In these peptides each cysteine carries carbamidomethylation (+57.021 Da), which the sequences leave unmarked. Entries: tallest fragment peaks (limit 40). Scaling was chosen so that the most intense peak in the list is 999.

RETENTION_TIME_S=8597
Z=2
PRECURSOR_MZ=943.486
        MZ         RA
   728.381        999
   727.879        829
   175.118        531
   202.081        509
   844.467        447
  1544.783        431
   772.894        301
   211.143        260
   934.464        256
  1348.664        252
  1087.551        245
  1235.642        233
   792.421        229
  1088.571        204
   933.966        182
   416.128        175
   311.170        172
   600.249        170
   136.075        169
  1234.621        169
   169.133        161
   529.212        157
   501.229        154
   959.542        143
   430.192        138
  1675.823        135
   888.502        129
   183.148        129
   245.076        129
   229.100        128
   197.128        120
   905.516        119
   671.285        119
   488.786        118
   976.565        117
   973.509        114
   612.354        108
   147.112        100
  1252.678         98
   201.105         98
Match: IPMPVNFNEPLSMLQR
Reliability: likely, 70%
Runners-up: IPMPVNFNEPISMLQR (unlikely, 30%)
Identified fragments, taking the likeliest candidate: 175.118 (y1) | 183.148 (a2) | 211.143 (b2) | 311.170 (internal PVN) | 772.894 (y13^2) | 844.467 (y7) | 973.509 (y8) | 1087.551 (y9) | 1234.621 (y10) | 1348.664 (y11) | 1544.783 (y13) | 1675.823 (y14)

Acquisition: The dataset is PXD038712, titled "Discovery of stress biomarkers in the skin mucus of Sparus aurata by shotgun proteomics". The sample derives from Sparus aurata. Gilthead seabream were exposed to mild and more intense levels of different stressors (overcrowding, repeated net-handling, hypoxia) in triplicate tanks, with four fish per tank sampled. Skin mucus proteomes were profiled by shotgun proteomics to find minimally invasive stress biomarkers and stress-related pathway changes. Sample conditions: material: skin mucus; treatment: repeated net-handling. The digesting enzyme was trypsin. Instrument of acquisition: Q Exactive.